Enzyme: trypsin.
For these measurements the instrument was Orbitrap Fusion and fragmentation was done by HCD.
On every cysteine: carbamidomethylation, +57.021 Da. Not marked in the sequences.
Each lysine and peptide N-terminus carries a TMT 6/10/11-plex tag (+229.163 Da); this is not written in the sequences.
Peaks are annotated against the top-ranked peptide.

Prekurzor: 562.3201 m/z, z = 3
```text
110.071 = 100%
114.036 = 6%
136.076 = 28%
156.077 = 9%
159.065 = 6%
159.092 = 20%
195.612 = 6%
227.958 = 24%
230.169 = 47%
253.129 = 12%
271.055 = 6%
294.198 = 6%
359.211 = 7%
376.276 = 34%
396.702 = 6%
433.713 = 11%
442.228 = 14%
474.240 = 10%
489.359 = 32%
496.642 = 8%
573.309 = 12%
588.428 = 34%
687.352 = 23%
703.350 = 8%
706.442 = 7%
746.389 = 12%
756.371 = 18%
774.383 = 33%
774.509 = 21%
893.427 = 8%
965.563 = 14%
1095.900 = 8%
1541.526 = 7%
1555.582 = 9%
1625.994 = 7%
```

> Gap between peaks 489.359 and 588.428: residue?
They sit 99.069 apart, and that matches valine (V) (residue mass 99.068).

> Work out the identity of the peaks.
376.276  y1 +K
489.359  y2 +I
588.428  y3 +V
774.509  y4 +W
359.211  b1 +E
474.240  b2 +D
573.309  b3 +V
687.352  b4 +N
774.383  b5 +S
756.371  b5-H2O
893.427  b6-H2O
746.389  a5
110.071  immonium H
159.092  immonium W
230.169  cleaved tag

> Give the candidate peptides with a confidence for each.
EDVNSHWVIK
Match confidence: very high, 99%

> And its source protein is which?
GH21273p (BEST:LD29996, Q9VNA3), residues 67 to 76.

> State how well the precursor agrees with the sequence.
A theoretical m/z of 562.3189 puts the error at +2.1 ppm.

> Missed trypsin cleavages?
None were missed.

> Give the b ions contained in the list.
b1, b2, b3, b4 and b5.